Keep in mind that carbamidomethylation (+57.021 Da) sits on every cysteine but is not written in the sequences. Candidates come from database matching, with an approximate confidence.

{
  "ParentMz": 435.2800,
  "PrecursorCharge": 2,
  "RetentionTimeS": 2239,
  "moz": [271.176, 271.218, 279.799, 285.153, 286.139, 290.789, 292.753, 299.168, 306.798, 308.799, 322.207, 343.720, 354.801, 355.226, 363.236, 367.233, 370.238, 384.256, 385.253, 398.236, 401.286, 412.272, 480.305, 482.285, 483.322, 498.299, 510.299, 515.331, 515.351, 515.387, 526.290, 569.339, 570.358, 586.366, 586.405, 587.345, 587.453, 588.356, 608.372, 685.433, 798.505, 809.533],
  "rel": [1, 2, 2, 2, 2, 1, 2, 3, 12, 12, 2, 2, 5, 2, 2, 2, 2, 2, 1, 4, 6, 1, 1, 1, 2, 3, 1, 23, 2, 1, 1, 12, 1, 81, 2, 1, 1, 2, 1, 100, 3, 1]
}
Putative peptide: ALVANLLR (confidence 99%)
Mods: none; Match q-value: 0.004; Taxon: Caulobacter vibrioides; Observed mass: 868.545 Da; Peptide ends: one end was not made by the enzyme; Order not shown by the fragments: A1-L2, L6-R8
Fragment matches: 401.286 is y3+ | 515.331 is y4+ | 586.366 is y5+ | 685.433 is y6+ | 271.176 is y2-NH3+ | 384.256 is y3-NH3+ | 498.299 is y4-NH3+ | 569.339 is y5-NH3+ | 285.153 is internal VAN

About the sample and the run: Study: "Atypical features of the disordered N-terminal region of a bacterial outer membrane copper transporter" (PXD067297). Taxon: Caulobacter vibrioides NA1000. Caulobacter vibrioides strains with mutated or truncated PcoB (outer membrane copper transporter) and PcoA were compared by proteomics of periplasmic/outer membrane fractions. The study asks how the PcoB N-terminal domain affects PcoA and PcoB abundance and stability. For digestion, trypsin was used. Instrument for these spectra: timsTOF Pro.